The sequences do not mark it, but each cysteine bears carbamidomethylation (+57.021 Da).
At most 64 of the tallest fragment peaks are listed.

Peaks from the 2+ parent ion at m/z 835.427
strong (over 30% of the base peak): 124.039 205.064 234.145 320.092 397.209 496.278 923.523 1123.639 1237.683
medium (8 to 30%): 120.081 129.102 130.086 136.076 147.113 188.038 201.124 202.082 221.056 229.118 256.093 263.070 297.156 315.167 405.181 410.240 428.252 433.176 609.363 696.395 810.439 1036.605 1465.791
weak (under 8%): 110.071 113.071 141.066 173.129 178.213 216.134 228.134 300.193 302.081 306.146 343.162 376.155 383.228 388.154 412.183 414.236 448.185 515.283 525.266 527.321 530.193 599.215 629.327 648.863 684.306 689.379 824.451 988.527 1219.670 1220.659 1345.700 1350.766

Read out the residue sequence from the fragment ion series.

The neutral mass is 1668.839 Da for the 2+ precursor at m/z 835.427.

y series, read from the C-terminus, beginning at water plus a proton (19.018):
y1 147.113: +128.095 = K
y2 234.145: +87.032 = S
y3 397.209: +163.064 = Y
y4 496.278: +99.069 = V
y5 609.363: +113.085 = L/I
y6 696.395: +87.032 = S
y7 810.439: +114.044 = N
y8 923.523: +113.084 = L/I
y9 1036.605: +113.082 = L/I
y10 1123.639: +87.034 = S
y11 1237.683: +114.044 = N
y12 1350.766: +113.083 = L/I
y13 1465.791: +115.025 = D
From the last y ion up to MH+: 204.06 = a gap consistent with G + M(+15.99)

The b ions, taken from the N-terminus, build up from a proton (1.007):
b2 205.064: +204.057 = a gap consistent with G + M(+15.99)
b3 320.092: +115.028 = D
b4 433.176: +113.084 = L/I

These steps get as far as <gap 204.057>DLNSLLNSLVYSK, leaving the gaps open. Each L may be isoleucine.

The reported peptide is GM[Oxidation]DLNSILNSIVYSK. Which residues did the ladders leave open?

GM[Oxidation] accounts for the 204.057 gap (calc. 204.057).
Whole peptide: calculated 1668.839 Da, measured 1668.839.

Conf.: 0.99
Peak annotations: y1-H2O 129.102, y1-NH3 130.086, imm Y 136.076, b2-CH4SO 141.066, y1 147.113, SI-CO internal 173.129, SI internal 201.124, NS internal 202.082, b2 205.064, y2-H2O 216.134, LN internal 228.134, DL internal 229.118, y2 234.145, b3-CH4SO 256.093, M[Oxidation]D internal 263.070, LNS-H2O internal 297.156, SIV internal 300.193, b3-H2O 302.081, LNS internal 315.167, b3 320.092, DLN internal 343.162, M[Oxidation]DL internal 376.155, y3 397.209, a4 405.181, NSIV internal 414.236, LNSI internal 428.252, b4 433.176, y4 496.278, b5-NH3 530.193, y5 609.363, y6 696.395, y7 810.439, y8 923.523, y9 1036.605, y10 1123.639, y11-H2O 1219.670, y11-NH3 1220.659, y11 1237.683, y12 1350.766, y13 1465.791